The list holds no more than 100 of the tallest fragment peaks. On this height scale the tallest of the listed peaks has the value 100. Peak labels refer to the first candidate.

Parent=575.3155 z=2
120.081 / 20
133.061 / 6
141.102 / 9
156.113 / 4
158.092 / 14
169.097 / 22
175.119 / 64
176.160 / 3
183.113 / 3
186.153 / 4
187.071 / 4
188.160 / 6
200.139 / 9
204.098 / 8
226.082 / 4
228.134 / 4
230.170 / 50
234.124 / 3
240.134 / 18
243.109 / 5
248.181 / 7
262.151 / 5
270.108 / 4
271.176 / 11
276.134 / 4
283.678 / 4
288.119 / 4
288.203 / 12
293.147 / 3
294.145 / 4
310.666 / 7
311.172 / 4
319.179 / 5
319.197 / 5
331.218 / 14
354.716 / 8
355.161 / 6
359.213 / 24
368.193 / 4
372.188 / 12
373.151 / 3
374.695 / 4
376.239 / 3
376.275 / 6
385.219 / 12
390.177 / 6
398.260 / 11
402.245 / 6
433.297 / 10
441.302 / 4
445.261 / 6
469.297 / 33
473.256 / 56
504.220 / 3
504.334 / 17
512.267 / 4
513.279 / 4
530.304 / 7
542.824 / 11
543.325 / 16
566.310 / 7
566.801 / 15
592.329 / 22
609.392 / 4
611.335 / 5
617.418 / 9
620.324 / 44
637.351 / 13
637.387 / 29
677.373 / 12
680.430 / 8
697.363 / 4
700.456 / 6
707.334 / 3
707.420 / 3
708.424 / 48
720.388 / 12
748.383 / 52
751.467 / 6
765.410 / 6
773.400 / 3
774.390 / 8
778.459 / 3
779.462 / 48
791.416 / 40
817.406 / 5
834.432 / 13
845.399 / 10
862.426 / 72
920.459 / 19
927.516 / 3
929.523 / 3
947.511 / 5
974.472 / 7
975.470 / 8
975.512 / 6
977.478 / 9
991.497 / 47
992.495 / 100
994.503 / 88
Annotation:
  175.119 y1 +R
  288.203 y2 +I
  402.245 y3 +N
  530.304 y4 +Q
  677.373 y5 +F
  791.416 y6 +N
  359.213 b1 +[+229.1629]-E
  473.256 b2 +N
  620.324 b3 +F
  748.383 b4 +Q
  862.426 b5 +N
  975.512 b6 +I
  158.092 y1-NH3
  271.176 y2-NH3
  385.219 y3-NH3
  513.279 y4-NH3
  774.390 y6-NH3
  845.399 b5-NH3
  331.218 a1
  445.261 a2
  592.329 a3
  720.388 a4
  834.432 a5
  947.511 a6
  566.310 precursor-H2O^2
  566.801 precursor-NH3^2
  390.177 internal NFQ
  504.220 internal NFQN
  120.081 immonium F
  230.170 intact tag
Rank 1: [+229.1629]-ENFQNIR (99%)
Modifications: a TMT 6/10/11-plex tag on the N-terminus
Matched intensity: 44%
Species: Drosophila melanogaster
Observed mass: 1148.616 Da

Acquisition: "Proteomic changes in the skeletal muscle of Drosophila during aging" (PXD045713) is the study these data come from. The sample was obtained from Drosophila melanogaster. Recorded for this sample: run type: fraction series; strain: w1118; material: thorax (skeletal muscle), male; mixed conditions: age 1 week and 8 weeks; fraction: 10. Cleaved with trypsin. Acquisition: HCD on Orbitrap Fusion.